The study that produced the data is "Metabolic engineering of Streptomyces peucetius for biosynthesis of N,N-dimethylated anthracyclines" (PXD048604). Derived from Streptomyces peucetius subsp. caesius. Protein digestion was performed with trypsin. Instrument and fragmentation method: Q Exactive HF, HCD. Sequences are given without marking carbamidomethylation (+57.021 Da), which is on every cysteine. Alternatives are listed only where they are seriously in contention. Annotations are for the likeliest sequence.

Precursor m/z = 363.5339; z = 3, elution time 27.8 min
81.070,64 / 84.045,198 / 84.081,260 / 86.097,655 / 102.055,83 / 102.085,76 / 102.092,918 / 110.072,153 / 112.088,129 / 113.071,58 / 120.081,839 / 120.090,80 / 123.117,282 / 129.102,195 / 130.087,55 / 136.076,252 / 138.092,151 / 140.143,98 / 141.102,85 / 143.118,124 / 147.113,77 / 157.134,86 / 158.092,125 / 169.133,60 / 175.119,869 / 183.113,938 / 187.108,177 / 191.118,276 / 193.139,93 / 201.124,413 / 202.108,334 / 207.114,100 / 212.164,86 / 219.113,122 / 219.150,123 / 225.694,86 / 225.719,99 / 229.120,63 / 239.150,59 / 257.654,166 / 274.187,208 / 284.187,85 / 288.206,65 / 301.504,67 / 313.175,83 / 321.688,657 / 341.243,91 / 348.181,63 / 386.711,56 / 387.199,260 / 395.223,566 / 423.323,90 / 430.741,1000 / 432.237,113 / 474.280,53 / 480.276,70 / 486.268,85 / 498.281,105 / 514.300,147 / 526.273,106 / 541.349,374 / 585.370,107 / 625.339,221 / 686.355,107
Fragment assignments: 175.119 (y1 +R), 387.199 (y3 +PD), 321.688 (y5++ +VR), 395.223 (y6++ +F), 430.741 (y7++ +A), 480.276 (y8++ +V), 229.120 (b2 +EV), 158.092 (y1-NH3), 526.273 (y4-NH3), 625.339 (y5-NH3), 313.175 (y5-NH3++), 386.711 (y6-NH3++), 102.055 (a1), 201.124 (a2), 474.280 (internal AFVR), 84.045 (E-H2O immonium), 112.088 (R-NH3 immonium), 120.081 (F immonium)
Proposed peptide: EVAFVRPDR, almost certain
PTMs: none
Chemical formula: C48H77N15O14
Calculated mass: 1087.5774 Da
Error: +2.2 ppm
Backbone bonds with an ion: 6 of 8
Protein: NUDIX domain-containing protein (OGH68_10560, A0ABY6I4I9)
Residues: 121-129
Protein's organism: Streptomyces peucetius